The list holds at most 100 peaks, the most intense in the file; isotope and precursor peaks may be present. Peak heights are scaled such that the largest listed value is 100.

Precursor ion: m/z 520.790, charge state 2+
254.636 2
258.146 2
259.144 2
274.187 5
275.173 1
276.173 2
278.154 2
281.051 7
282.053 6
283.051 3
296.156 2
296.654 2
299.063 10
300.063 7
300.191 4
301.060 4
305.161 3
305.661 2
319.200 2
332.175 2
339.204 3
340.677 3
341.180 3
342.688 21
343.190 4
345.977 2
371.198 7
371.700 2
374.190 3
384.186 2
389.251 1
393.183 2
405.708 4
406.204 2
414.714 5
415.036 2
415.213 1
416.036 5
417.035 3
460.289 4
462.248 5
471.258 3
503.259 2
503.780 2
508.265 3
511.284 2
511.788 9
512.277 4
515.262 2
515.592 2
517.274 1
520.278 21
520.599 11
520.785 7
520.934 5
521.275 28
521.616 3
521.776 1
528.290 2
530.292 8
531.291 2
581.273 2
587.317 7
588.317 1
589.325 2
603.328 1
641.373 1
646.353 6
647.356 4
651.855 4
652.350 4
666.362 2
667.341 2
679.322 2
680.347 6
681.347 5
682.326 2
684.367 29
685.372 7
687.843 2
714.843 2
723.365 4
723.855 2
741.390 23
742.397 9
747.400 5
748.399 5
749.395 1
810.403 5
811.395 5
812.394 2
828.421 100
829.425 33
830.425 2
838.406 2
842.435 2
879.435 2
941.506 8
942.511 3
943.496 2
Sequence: VLSGPGPNATK (confident)
Calculated monoisotopic mass: 1039.5662 Da | Explained intensity: 57% | Bonds covered: 7 of 10 | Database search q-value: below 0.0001 | Protein match: GYF domain-containing protein (MXAN_2752, Q1D8Q4) | Location: 536-546 | Residues whose order the peaks leave open: P7-N8, A9-K11
Fragment annotation: 319.200 y3 | 530.292 y5 | 587.317 y6 | 684.367 y7 | 342.688 y7 2+ | 741.390 y8 | 371.198 y8 2+ | 828.421 y9 | 414.714 y9 2+ | 941.506 y10 | 471.258 y10 2+ | 300.191 b3 | 511.284 b6 | 666.362 y7-H2O | 667.341 y7-NH3 | 810.403 y9-H2O | 811.395 y9-NH3 | 405.708 y9-H2O 2+ | 406.204 y9-NH3 2+ | 462.248 y10-H2O 2+ | 339.204 b4-H2O | 511.788 p-H2O 2+ | 512.277 p-NH3 2+ | 258.146 int. LSG | 384.186 int. PNAT | 343.190 y7 2+ M+1 | 371.700 y8 2+ M+1 | 415.213 y9 2+ M+1 | 531.291 y5 M+1 | 588.317 y6 M+1 | 685.372 y7 M+1 | 742.397 y8 M+1 | 812.394 y9-NH3 M+1 | 829.425 y9 M+1 | 830.425 y9 M+2 | 942.511 y10 M+1
Likely co-fragmented peptide: VRHDTAMTGEATLR (3+), giving 389.251 y3 | 460.289 y4 | 508.265 b4 | 646.353 y6 | 680.347 b6 | 747.400 y7

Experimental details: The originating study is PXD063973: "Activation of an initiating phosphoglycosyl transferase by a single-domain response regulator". The sample analysed here came from Myxococcus xanthus DK 1622. Cells grown exponentially in 1% CTT broth; whole-cell SLS lysis, trypsin digest and DIA, or biotin labelling, streptavidin pull-down and on-bead digest with DDA; nanoLC C18, Orbitrap Exploris 480, HCD. Experimental condition: strain: DK1622 background; material: cells. Digestion protease: trypsin. Fragment spectra were generated by HCD and measured on Orbitrap Exploris 480.